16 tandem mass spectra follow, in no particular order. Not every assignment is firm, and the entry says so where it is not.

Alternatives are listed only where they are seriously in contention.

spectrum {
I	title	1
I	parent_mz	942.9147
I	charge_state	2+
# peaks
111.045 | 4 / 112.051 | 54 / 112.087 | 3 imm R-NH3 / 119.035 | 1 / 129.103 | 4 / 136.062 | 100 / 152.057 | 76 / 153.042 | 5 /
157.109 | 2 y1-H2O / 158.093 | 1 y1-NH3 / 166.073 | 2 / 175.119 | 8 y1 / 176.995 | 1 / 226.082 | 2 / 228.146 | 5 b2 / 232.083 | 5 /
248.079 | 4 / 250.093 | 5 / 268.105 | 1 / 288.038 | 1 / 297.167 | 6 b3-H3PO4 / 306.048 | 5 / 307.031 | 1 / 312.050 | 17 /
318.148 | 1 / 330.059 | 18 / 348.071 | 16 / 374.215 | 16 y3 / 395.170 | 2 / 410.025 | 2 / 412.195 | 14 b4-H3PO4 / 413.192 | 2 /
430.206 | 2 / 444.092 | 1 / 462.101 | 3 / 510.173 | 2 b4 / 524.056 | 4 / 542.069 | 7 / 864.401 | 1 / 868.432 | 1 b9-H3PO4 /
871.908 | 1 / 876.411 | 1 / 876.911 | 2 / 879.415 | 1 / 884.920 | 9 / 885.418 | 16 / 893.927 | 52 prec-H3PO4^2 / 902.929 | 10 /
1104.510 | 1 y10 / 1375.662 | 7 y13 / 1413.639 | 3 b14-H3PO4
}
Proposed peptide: RAS[Phospho]DASINASTNQDAQR, probability 90%
Mods: phosphorylation on S3 | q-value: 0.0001 | Source protein: DUF8035 domain-containing protein (NCU09502, Q7S1G9) | Species: Neurospora crassa | Order taken from the database: R1-A2, S3-D4, A5-I7, N8-D14, A15-Q16

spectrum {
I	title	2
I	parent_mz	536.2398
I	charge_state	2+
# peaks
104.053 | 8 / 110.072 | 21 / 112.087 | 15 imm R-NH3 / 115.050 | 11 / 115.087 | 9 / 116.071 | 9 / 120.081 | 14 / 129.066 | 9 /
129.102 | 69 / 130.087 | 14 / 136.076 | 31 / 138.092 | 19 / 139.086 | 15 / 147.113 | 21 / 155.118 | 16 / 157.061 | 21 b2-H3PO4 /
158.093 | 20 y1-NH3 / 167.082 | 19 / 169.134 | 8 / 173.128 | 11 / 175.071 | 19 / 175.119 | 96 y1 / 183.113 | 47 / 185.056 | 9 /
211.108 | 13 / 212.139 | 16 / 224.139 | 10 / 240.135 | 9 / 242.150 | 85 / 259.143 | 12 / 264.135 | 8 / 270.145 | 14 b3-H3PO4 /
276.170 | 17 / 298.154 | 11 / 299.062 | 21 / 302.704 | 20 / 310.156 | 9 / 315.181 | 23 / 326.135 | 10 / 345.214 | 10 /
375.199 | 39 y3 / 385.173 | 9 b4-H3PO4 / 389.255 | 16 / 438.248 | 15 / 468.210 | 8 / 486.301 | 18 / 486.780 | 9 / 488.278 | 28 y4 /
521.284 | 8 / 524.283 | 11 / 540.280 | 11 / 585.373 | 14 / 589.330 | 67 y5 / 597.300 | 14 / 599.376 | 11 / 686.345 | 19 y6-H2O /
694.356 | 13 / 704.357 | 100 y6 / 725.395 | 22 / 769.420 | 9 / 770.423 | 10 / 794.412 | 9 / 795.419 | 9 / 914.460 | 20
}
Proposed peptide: SS[Phospho]IDTLAER, probability 65% / S[Phospho]SIDTLAER, probability 35%
Same sequence; the site is what is uncertain.
Source protein: Bacteriophage T5 Orf172 DNA-binding domain-containing protein (NCU01211, Q1K834) | Species: Neurospora crassa

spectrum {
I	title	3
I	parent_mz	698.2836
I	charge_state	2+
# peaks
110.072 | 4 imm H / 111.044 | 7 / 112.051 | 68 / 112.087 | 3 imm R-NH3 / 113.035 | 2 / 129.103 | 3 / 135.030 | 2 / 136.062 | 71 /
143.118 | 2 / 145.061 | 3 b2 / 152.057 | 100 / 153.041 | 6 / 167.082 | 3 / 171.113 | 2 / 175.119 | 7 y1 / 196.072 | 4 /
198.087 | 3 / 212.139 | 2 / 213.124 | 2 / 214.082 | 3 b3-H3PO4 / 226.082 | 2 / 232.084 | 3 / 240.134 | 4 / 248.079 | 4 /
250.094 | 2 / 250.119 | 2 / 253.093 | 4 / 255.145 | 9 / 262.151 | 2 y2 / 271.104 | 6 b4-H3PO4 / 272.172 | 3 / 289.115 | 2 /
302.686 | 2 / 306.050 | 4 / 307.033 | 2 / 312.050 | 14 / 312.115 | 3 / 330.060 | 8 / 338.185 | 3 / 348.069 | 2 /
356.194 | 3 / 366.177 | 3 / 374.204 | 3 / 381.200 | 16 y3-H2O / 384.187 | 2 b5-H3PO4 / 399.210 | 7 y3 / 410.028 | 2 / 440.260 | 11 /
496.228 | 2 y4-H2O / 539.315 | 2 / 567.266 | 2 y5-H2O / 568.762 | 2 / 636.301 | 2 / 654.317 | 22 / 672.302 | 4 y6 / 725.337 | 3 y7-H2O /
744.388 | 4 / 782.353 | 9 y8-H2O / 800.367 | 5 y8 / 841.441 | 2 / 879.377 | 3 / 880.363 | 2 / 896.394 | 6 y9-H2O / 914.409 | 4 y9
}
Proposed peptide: GSS[Phospho]GLNGASADHSR, probability 90%
Mods: phosphorylation on S3 | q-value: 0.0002 | Source protein: MIF4G domain-containing protein (NCU07868, U9WGE0) | Species: Neurospora crassa | Order taken from the database: G1-S2, S3-L5, G7-A8, S9-D11

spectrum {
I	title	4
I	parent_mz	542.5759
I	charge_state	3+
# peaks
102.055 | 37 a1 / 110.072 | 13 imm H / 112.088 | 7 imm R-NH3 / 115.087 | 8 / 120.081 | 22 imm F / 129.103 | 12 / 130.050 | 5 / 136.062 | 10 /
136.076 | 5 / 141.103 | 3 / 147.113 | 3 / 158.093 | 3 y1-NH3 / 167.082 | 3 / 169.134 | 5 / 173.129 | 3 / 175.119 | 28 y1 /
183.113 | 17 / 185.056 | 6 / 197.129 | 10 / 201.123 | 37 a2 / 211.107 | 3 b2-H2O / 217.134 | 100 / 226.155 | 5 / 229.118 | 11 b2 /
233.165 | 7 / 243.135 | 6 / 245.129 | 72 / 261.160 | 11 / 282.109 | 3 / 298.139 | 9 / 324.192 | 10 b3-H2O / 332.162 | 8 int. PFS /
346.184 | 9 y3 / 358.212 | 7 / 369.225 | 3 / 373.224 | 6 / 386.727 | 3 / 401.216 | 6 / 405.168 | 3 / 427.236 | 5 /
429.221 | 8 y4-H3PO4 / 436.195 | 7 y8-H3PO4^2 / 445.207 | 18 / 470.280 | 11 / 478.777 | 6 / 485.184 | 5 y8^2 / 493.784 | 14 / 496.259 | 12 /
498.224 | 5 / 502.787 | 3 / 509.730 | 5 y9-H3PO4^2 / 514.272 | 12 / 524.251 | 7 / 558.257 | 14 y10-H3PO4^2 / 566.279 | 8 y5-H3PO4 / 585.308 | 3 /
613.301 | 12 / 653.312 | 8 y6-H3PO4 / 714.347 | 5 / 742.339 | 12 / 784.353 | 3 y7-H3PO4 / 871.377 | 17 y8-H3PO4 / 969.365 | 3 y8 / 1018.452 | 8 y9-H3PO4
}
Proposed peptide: EVLAPFSMSHT[Phospho]NGR, probability 90% / EVLAPFSMS[Phospho]HTNGR, probability 10%
Same sequence; the site is what is uncertain.
Mods: phosphorylation on T11 | Source protein: Phosphatidylethanolamine N-methyltransferase (chol-1, Q7SAJ6) | Species: Neurospora crassa | Order taken from the database: E1-V2, L3-F6, S7-T11, N12-G13

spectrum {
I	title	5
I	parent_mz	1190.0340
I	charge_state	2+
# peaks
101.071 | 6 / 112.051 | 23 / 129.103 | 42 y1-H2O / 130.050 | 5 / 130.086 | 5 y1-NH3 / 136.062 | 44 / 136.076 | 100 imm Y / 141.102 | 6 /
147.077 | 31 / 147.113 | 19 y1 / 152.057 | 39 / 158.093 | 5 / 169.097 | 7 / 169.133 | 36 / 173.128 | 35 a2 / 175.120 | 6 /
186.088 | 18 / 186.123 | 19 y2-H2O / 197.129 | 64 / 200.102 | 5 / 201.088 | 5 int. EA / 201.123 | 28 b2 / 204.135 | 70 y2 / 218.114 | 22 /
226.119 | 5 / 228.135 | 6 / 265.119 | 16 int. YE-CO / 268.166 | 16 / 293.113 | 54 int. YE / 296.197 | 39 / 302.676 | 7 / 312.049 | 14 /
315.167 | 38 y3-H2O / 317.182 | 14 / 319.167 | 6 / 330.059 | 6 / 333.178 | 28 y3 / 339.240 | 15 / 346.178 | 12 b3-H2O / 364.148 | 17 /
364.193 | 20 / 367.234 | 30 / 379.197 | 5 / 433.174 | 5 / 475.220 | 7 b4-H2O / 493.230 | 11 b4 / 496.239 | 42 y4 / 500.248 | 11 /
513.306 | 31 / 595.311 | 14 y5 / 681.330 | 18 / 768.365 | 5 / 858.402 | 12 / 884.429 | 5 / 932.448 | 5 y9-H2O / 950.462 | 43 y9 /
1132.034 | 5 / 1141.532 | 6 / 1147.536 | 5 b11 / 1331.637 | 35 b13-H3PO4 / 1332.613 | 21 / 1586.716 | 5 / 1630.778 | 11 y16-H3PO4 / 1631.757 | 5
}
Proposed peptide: SLYEASPGGERTT[Phospho]PNGSVYEGK, probability 80% / SLYEASPGGERT[Phospho]TPNGSVYEGK, probability 15%
Same sequence; the site is what is uncertain.
Source protein: VASt domain-containing protein (NCU06999, V5IMX1) | Species: Neurospora crassa

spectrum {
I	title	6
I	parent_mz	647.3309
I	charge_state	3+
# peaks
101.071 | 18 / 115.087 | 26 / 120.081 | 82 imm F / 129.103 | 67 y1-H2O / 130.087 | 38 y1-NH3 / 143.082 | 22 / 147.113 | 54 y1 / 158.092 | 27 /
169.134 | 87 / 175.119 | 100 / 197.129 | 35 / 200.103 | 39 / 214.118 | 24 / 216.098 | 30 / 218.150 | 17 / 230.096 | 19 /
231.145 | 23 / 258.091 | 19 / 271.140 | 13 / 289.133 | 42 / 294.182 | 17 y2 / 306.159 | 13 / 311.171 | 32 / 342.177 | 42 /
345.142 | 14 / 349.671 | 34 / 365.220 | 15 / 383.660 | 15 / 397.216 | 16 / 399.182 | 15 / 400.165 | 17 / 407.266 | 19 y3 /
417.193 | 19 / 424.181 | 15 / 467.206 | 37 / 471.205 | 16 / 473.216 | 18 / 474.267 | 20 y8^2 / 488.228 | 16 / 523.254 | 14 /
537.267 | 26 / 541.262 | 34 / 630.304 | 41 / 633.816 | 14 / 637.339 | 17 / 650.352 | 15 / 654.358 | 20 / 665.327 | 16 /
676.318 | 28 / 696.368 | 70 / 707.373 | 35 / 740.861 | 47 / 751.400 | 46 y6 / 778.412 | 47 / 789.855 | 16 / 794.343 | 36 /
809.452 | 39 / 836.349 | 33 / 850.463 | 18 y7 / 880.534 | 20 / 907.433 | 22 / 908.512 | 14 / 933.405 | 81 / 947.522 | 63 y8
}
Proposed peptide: GT[Phospho]TAELLGAVPVNTELFK, probability 45% / GTT[Phospho]AELLGAVPVNTELFK, probability 40%
Same sequence; the site is what is uncertain.
Source protein: RanBD1 domain-containing protein (NCU06644, Q1K6W4) | Species: Neurospora crassa

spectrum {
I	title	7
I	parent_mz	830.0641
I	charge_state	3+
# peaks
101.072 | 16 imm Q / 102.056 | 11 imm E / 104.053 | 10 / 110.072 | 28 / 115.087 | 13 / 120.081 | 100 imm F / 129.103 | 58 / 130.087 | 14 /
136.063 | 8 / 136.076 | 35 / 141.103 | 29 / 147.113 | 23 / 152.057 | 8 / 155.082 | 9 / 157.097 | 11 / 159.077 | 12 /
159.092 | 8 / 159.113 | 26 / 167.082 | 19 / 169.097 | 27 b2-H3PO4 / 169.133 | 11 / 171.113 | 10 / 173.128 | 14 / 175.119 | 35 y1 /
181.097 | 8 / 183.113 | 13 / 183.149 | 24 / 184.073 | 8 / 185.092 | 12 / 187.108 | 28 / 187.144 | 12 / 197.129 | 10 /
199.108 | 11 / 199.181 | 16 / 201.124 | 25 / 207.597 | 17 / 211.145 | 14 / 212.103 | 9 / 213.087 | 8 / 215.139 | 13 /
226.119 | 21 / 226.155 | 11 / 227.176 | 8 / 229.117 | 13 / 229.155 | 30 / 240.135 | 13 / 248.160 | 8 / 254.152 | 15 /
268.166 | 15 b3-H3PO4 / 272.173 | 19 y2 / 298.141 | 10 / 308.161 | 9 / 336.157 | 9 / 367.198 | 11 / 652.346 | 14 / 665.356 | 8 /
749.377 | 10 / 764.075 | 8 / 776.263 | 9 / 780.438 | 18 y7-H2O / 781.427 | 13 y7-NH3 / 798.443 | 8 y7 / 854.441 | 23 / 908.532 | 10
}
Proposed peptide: S[Phospho]VVSFAVSDDQKAEFGVLQEPR, probability 35% / SVVSFAVS[Phospho]DDQKAEFGVLQEPR, probability 15% / SVVS[Phospho]FAVSDDQKAEFGVLQEPR, probability 10%
Same sequence; the site is what is uncertain.

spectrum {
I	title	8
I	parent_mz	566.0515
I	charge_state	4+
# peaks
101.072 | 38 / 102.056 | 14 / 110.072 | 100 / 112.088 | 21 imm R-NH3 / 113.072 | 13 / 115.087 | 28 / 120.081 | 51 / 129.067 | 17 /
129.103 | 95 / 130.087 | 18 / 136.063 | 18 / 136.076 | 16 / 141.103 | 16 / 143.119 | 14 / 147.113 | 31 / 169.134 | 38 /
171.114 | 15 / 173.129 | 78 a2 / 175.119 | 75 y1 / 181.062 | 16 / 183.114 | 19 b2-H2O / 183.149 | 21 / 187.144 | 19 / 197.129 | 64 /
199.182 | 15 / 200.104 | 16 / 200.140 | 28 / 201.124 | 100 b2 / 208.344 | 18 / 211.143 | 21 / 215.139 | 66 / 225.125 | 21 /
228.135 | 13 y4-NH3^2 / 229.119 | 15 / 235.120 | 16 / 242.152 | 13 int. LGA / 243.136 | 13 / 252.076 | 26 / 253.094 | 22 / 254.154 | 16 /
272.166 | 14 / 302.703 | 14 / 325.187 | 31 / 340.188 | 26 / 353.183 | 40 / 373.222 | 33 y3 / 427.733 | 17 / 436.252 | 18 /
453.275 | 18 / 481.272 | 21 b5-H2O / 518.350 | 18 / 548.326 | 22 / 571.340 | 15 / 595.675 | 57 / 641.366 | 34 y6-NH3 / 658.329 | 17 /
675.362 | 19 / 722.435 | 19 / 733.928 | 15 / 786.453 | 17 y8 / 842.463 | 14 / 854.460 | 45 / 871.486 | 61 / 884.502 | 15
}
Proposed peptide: SLNLADLKS[Phospho]PDKLGASVVPTR, probability 55%

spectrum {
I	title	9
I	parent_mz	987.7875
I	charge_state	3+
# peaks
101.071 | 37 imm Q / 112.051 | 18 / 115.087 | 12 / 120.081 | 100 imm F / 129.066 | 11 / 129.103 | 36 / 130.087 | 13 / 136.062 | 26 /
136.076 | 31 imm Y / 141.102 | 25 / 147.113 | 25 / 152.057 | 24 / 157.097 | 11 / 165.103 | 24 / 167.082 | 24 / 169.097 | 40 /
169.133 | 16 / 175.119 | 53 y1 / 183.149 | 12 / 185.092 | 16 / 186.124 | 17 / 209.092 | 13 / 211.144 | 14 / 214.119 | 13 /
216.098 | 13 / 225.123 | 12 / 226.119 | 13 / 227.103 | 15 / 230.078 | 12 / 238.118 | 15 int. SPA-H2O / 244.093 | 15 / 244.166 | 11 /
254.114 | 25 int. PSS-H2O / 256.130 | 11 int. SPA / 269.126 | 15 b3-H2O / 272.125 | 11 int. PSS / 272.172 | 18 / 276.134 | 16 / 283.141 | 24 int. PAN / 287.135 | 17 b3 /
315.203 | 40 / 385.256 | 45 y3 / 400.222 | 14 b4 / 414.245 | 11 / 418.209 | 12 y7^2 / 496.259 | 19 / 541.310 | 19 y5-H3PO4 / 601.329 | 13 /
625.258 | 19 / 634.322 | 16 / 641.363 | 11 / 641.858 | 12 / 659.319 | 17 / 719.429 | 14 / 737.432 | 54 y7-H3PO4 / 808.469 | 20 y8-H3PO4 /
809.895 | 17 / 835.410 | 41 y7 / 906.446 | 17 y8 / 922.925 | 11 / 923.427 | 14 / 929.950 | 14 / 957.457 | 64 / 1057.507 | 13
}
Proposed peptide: ASQLASS[Phospho]PLFYEPSSPANGAAPVSS[Phospho]PLR, probability 30% / ASQLASSPLFYEPSS[Phospho]PANGAAPVSS[Phospho]PLR, probability 20% / ASQLAS[Phospho]SPLFYEPSSPANGAAPVSS[Phospho]PLR, probability 10% / ASQLASS[Phospho]PLFYEPSSPANGAAPVS[Phospho]SPLR, probability 5%
Same sequence; the site is what is uncertain.

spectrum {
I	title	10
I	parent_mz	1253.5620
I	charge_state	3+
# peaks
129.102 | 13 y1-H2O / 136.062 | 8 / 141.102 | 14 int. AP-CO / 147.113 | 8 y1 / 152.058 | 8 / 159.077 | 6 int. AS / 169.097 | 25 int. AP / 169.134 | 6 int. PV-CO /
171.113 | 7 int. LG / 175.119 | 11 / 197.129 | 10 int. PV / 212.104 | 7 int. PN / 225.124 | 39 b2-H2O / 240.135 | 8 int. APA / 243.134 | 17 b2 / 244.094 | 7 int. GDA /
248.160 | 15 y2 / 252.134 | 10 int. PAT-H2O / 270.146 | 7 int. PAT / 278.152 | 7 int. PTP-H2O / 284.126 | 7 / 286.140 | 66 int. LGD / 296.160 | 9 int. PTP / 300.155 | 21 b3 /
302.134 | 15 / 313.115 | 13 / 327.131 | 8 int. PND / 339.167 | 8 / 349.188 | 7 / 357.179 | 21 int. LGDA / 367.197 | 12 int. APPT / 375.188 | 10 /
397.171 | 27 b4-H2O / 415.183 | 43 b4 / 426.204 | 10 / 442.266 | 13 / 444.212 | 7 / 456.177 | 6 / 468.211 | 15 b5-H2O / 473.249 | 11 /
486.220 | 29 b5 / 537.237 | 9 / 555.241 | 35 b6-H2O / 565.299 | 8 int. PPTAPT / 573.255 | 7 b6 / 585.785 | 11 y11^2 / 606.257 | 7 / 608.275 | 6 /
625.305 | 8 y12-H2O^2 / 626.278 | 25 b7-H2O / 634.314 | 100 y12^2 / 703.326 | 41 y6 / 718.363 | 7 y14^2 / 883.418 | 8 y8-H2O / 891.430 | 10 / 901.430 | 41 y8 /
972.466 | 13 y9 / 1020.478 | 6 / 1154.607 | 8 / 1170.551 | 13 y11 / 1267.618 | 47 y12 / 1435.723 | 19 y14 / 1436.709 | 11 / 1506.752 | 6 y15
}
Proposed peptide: [Acetyl]-SLGDASAPATS[Phospho]PTPDSGS[Phospho]PVIAAAPAPPTAPTPNDETK, probability 35% / [Acetyl]-SLGDASAPATS[Phospho]PT[Phospho]PDSGSPVIAAAPAPPTAPTPNDETK, probability 20% / [Acetyl]-SLGDASAPAT[Phospho]S[Phospho]PTPDSGSPVIAAAPAPPTAPTPNDETK, probability 5% / [Acetyl]-SLGDASAPATS[Phospho]PTPDS[Phospho]GSPVIAAAPAPPTAPTPNDETK, probability 5%
Same sequence; the site is what is uncertain.

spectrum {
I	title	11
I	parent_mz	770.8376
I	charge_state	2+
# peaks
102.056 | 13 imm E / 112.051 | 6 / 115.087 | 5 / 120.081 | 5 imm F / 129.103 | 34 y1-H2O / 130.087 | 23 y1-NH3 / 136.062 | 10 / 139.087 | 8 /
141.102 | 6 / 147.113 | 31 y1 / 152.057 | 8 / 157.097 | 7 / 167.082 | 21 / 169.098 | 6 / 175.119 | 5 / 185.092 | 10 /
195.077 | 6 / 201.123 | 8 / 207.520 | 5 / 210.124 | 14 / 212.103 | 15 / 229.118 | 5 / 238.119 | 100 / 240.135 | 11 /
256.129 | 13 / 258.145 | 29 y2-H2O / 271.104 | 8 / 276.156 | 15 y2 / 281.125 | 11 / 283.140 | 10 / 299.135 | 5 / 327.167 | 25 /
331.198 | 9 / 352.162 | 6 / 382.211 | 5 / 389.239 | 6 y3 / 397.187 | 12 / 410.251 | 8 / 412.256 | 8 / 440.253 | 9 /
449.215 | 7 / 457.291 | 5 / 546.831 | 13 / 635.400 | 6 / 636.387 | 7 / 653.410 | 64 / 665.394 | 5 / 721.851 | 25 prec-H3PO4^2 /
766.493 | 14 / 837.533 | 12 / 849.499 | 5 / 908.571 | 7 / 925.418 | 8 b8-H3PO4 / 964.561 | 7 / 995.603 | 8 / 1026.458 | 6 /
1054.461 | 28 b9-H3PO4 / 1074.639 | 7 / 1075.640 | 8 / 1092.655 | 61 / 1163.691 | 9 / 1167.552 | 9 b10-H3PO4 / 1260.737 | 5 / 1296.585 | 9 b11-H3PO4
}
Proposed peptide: [Gln->pyro-Glu]-QPSFS[Phospho]REQEIEK, probability 70% / [Gln->pyro-Glu]-QPS[Phospho]FSREQEIEK, probability 20%
Same sequence; the site is what is uncertain.
Source protein: Histone acetyltransferase esa-1 (esa-1, Q7S9B6) | Species: Neurospora crassa

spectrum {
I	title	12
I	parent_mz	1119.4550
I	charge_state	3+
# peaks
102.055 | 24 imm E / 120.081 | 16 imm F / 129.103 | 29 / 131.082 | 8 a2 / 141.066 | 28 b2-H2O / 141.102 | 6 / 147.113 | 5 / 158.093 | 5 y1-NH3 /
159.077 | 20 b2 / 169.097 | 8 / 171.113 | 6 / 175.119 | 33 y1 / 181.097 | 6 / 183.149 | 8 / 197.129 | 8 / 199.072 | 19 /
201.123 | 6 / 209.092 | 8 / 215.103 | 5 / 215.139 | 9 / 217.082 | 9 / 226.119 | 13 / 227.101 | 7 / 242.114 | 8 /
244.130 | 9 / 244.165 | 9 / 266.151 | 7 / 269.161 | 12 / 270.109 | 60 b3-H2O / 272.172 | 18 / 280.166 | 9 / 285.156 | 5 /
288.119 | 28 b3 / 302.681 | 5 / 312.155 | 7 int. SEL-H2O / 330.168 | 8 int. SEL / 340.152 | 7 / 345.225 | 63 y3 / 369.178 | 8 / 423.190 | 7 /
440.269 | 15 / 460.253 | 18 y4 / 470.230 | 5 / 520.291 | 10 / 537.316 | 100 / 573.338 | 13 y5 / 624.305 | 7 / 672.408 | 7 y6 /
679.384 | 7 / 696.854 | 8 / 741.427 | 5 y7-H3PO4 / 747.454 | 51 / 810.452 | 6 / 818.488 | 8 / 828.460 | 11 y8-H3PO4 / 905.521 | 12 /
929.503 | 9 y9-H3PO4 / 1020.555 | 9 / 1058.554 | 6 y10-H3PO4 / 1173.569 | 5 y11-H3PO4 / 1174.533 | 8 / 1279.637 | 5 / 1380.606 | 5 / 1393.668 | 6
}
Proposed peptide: ASELGGSET[Phospho]PDRAQNDDFDDETSS[Phospho]VIDGLR, probability 45% / ASELGGS[Phospho]ETPDRAQNDDFDDETSS[Phospho]VIDGLR, probability 25% / ASELGGSET[Phospho]PDRAQNDDFDDETS[Phospho]SVIDGLR, probability 10% / ASELGGS[Phospho]ETPDRAQNDDFDDETS[Phospho]SVIDGLR, probability 5%
Same sequence; the site is what is uncertain.
Source protein: Vacuolar assembly protein (NCU05902, Q7S403) | Species: Neurospora crassa

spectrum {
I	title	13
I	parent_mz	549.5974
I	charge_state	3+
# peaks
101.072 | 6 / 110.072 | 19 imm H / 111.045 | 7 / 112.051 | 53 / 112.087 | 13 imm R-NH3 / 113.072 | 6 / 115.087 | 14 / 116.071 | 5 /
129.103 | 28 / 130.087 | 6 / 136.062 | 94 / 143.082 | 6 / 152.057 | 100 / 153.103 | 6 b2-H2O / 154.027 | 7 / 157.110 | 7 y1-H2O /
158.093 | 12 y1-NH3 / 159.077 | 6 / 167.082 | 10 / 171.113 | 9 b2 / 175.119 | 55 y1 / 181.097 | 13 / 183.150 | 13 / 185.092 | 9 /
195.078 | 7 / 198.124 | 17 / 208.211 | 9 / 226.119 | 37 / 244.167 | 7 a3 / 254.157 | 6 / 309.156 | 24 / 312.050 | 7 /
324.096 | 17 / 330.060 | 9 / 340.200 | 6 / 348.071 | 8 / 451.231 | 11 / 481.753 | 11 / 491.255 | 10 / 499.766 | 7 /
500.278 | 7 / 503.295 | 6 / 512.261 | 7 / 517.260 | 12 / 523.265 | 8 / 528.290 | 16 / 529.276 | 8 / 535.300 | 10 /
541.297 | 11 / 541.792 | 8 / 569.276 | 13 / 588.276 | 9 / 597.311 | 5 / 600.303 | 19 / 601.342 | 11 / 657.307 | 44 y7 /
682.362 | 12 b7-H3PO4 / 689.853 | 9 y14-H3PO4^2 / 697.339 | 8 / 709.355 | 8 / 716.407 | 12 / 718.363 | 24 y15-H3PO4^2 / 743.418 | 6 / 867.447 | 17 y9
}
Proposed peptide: IGTGRNT[Phospho]PIGGGSHSR, probability 80% / IGT[Phospho]GRNTPIGGGSHSR, probability 10%
Same sequence; the site is what is uncertain.
Source protein: Chromatin modification-related protein (NCU02796, V5IQP9) | Species: Neurospora crassa

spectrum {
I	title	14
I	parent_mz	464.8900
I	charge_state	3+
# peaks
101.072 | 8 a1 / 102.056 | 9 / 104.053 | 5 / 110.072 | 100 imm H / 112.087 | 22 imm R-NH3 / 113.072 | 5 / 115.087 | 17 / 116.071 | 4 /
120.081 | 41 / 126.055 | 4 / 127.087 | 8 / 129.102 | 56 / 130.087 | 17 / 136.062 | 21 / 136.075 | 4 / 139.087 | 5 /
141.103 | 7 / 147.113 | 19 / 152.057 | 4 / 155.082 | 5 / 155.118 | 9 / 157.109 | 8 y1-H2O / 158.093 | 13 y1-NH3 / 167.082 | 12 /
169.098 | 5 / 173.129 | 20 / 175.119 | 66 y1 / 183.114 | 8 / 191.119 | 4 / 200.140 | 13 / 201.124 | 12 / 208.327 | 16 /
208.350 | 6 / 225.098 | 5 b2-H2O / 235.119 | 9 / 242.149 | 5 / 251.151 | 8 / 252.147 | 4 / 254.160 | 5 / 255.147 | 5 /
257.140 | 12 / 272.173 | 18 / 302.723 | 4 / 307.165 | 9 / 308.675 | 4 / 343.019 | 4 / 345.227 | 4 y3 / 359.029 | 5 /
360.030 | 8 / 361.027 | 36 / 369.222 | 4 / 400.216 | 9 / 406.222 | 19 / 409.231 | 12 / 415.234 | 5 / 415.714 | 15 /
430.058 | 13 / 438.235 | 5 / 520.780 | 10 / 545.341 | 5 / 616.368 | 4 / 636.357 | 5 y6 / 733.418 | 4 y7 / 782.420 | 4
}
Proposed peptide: QNLHS[Phospho]PPGHGLR, probability 90%
Mods: phosphorylation on S5 | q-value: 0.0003 | Source protein: Protein kinase (stk-26, Q1K7L4) | Species: Neurospora crassa | Order taken from the database: Q1-S5, P7-H9, G10-L11

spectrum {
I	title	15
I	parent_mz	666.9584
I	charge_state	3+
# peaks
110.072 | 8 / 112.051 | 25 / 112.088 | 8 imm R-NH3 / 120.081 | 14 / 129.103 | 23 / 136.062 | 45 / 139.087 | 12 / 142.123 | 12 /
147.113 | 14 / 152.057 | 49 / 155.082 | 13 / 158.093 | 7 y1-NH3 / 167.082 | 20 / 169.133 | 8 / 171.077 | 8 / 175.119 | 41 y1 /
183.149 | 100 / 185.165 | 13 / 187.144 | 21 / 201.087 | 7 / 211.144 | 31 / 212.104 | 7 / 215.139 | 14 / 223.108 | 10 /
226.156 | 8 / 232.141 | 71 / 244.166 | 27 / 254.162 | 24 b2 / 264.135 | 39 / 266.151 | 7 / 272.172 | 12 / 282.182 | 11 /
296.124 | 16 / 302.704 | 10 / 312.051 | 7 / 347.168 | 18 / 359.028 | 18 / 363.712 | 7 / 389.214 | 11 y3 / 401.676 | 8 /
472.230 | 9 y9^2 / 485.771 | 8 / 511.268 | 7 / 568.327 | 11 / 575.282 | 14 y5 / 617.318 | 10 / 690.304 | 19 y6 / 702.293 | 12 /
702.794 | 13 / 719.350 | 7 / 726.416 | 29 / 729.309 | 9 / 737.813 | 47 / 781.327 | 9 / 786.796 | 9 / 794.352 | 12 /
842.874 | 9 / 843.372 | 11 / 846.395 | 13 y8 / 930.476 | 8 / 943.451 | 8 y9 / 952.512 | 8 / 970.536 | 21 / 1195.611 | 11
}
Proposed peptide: RPSAMSTS[Phospho]TGPGVDADVDR, probability 25% / RPSAMS[Phospho]TSTGPGVDADVDR, probability 25% / RPSAMST[Phospho]STGPGVDADVDR, probability 10% / RPS[Phospho]AMSTSTGPGVDADVDR, probability 10%
Same sequence; the site is what is uncertain.

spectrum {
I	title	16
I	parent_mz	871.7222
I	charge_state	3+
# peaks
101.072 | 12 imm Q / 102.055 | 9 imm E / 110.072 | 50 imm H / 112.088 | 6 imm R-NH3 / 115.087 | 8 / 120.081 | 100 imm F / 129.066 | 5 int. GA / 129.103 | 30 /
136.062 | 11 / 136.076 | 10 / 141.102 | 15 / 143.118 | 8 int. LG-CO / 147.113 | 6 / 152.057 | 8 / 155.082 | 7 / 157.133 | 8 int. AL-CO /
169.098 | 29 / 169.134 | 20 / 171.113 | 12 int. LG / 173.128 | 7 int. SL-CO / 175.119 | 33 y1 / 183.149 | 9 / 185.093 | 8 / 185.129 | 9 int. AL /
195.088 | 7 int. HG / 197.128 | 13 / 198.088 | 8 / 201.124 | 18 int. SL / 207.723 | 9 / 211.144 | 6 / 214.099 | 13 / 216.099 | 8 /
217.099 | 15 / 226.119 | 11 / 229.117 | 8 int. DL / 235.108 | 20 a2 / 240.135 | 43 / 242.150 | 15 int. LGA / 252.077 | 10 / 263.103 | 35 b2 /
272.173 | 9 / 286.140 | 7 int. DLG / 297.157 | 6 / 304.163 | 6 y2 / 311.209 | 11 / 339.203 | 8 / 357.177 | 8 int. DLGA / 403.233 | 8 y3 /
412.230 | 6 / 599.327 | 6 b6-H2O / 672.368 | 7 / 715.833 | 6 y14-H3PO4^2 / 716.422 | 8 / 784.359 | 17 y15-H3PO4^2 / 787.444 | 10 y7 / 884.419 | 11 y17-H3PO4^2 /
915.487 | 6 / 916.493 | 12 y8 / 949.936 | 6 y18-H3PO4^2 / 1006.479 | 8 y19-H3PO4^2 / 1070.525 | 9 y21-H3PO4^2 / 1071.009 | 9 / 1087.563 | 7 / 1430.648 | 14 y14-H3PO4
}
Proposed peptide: FDLGALMSLHGES[Phospho]GSDEAGQKVER, probability 50% / FDLGALMSLHGESGS[Phospho]DEAGQKVER, probability 45%
Same sequence; the site is what is uncertain.
Source protein: Small ribosomal subunit protein eS1 (rps1, Q871N9) | Species: Neurospora crassa

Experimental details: Sampled organism(s): Neurospora crassa. Cleavage enzyme: trypsin. Instrument | Q Exactive.